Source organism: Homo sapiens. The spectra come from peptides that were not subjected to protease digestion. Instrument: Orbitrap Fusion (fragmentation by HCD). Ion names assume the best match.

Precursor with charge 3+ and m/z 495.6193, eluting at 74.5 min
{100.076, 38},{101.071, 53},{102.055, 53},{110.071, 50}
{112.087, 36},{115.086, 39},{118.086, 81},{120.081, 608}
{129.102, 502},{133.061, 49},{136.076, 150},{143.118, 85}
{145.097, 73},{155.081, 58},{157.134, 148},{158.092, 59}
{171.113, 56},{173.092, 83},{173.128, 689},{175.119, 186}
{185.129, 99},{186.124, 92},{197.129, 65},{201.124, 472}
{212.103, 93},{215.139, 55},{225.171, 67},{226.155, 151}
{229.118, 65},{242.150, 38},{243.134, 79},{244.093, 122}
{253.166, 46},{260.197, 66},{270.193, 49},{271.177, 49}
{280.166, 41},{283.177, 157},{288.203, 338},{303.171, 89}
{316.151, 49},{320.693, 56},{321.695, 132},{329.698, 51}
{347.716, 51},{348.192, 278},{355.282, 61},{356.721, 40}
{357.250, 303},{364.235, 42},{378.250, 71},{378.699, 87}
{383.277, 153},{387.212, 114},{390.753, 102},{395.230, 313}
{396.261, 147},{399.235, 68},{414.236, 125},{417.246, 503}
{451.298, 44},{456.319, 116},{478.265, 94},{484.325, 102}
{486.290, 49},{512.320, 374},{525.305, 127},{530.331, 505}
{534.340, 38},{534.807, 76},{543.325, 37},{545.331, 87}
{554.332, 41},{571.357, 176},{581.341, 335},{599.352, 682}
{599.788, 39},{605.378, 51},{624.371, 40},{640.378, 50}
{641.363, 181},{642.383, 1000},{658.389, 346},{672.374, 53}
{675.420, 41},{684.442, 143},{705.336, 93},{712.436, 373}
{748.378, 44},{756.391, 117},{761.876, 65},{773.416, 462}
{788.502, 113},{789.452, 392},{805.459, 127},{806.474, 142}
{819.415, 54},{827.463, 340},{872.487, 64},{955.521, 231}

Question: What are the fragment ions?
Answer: 599.352 b5, 530.331 y4, 417.246 y3, 773.416 y6, 512.320 b4, 712.436 b6, 658.389 y5, 827.463 b7, 288.203 y2, 581.341 b5-H2O, 955.521 b8, 175.119 y1, 641.363 y5-NH3, 571.357 a5, 383.277 b3, 684.442 a6, 414.236 b7^2, 756.391 y6-NH3, 387.212 y6^2, 484.325 a4, 478.265 b8^2, 378.699 y6-NH3^2, 534.807 b9^2, 399.235 y3-H2O, 355.282 a3, 158.092 y1-NH3, 320.693 y5-H2O^2, 101.071 Q immonium, 102.055 E immonium, 347.716 b6-H2O^2, 329.698 y5^2, 640.378 y5-H2O, 271.177 y2-NH3, 270.193 b2, 316.151 SLD internal, 253.166 b2-NH3, 356.721 b6^2, 112.087 R-NH3 immonium

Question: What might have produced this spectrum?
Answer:
1. RLLESLDQLELR (prob. 99%)
Looks chimeric with: SLFPGKLEV, charge 2, m/z 495.29; its peaks: 118.086 y1, 201.124 b2, 348.192 b3, 545.331 y5, 642.383 y6, 789.452 y7, 872.487 b8